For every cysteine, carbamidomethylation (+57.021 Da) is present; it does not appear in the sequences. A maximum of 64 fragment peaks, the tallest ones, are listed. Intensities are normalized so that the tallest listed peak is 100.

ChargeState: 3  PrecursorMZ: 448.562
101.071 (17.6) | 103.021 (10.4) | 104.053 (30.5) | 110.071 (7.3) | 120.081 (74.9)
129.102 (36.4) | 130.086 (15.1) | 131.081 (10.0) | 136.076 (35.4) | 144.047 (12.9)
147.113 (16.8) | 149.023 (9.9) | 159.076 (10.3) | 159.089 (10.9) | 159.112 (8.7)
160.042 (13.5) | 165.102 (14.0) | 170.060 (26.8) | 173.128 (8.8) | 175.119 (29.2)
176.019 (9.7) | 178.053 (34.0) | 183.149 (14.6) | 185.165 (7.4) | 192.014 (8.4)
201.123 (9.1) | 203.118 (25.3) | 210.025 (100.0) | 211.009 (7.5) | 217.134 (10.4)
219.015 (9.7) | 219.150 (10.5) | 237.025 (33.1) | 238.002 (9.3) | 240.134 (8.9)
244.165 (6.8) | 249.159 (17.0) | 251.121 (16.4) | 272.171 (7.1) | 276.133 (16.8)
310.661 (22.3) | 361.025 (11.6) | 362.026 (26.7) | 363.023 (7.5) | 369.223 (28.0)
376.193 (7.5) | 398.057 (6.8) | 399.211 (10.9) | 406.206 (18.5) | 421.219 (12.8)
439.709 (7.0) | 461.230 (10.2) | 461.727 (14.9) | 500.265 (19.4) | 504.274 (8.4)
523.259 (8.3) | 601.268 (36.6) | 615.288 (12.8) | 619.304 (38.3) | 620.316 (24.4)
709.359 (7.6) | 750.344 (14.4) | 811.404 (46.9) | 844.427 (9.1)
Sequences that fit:
- KIVEQMDMPPR | 90%
Molecular formula: C57H98N16O17S2
Calculated mass: 1342.6737 Da
Share of listed intensity explained: 13%
Bond coverage: 5 of 10
Residues whose order the peaks leave open: K1-M6
Marked peaks:
y1	175.119
y2	272.171
y3	369.223
y4	500.265
y5	615.288
b7	844.427
Imm-Q	101.071
Imm-M	104.053

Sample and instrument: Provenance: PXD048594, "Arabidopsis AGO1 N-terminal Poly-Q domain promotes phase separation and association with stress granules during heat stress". The sample was prepared from Arabidopsis thaliana. Sample details: material: seedlings, GFP immunoprecipitate. The protease used was trypsin. Note that the instrument was Q Exactive Plus.